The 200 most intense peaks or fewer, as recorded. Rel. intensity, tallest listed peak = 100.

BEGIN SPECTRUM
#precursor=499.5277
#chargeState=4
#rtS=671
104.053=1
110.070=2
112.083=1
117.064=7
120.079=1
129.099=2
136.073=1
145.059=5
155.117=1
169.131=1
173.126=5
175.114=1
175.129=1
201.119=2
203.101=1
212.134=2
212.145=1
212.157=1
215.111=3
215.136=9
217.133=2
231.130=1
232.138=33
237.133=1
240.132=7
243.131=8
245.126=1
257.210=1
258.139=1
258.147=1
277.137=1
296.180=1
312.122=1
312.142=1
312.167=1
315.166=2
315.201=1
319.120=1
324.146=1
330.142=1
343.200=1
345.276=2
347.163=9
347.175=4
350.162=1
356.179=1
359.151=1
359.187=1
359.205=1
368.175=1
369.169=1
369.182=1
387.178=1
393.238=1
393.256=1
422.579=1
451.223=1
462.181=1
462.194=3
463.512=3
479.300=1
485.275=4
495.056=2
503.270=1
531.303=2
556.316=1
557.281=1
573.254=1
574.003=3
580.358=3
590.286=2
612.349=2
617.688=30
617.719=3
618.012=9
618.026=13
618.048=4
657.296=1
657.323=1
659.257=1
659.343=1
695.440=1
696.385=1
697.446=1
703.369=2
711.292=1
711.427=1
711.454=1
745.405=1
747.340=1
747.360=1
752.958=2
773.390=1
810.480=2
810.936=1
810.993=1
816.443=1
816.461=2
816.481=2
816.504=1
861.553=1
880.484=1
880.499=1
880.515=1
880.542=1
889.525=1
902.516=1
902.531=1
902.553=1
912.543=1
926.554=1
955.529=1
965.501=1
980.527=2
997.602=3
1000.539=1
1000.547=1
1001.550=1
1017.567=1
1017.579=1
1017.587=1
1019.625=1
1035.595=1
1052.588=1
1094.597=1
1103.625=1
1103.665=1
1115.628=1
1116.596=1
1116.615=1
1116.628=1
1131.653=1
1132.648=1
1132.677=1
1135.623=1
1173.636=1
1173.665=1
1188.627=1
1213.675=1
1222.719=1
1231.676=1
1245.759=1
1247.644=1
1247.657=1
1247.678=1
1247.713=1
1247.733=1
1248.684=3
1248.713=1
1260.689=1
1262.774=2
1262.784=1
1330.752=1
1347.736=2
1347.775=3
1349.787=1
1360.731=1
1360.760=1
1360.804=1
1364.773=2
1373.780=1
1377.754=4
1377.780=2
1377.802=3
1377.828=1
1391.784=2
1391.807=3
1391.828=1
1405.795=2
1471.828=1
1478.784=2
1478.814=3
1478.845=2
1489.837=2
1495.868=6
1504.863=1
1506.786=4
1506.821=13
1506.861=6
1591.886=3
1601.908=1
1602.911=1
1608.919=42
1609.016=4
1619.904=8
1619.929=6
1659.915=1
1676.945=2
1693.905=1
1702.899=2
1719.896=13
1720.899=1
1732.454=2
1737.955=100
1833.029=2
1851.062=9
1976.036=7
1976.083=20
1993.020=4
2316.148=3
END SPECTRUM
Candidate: GSLELMVHRRLLKDDGR - almost certain, 99%
Molecular formula: C84H147N29O25S | Calculated monoisotopic mass: 1994.0844 Da | Precursor error: -1.3 ppm | Source protein: Lysosomal alpha-mannosidase (MAN2B1, O00754) | Position in protein: 807-823 | Taxon: Homo sapiens | Observed mass: 1994.082 Da | Stretches of unproven order: H8-R10
Matched peaks:
m/z 104.053: immonium M
m/z 110.070: immonium H
m/z 117.064: a2
m/z 145.059: b2
m/z 173.126: internal SL-CO
m/z 175.114: y1
m/z 201.119: internal SL
m/z 215.111: y2-NH3
m/z 215.136: internal LE-CO
m/z 232.138: y2
m/z 237.133: internal VH
m/z 240.132: b3-H2O
m/z 243.131: internal LE
m/z 258.147: b3
m/z 330.142: y3-NH3
m/z 347.163: y3
m/z 359.151: internal KDD
m/z 359.187: a4
m/z 368.175: internal MVH
m/z 369.182: b4-H2O
m/z 387.178: b4
m/z 393.238: internal VHR
m/z 422.579: y10(3+)
m/z 462.194: y4
m/z 463.512: y15(4+)
m/z 485.275: y16(4+)
m/z 503.270: b9-H2O(2+)
m/z 556.316: y9-NH3(2+)
m/z 573.254: y5-NH3
m/z 590.286: y5
m/z 617.688: y15(3+)
m/z 618.012: y15(3+) isotope
m/z 618.026: y15(3+) isotope
m/z 703.369: y6
m/z 816.461: y7
m/z 955.529: y8-NH3
m/z 1247.713: y10-H2O
m/z 1248.684: y10-NH3
m/z 1347.775: y11-NH3
m/z 1364.773: y11
m/z 1377.802: a12
m/z 1405.795: b12
m/z 1478.814: y12-NH3
m/z 1495.868: y12
m/z 1591.886: y13-NH3
m/z 1608.919: y13
m/z 1719.896: y14-H2O
m/z 1720.899: y14-H2O isotope
m/z 1737.955: y14
m/z 1833.029: y15-H2O
m/z 1851.062: y15

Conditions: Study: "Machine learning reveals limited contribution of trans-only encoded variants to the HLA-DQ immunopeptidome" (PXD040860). The analysed material came from Homo sapiens. HLA-DQ affinity purification with SPVL3 antibody from cell pellets, acid elution, offline C18 RP-HPLC fractionation at pH 2 (2-min fractions), with iRT peptides added; nanoLC C18 gradient, TripleTOF 5600, positive mode IDA with CID. Conditions of this sample: run type: fraction series; strain: IHW09060; material: HLA-homozygous B lymphoblastoid cells; medium: RPMI with 15% fetal bovine serum and sodium pyruvate; extract: HLA-DQ-bound peptides (SPVL3 antibody affinity eluate); fraction: RP-HPLC fraction 21. No protease was added before measurement. Instrument of acquisition: TripleTOF 5600.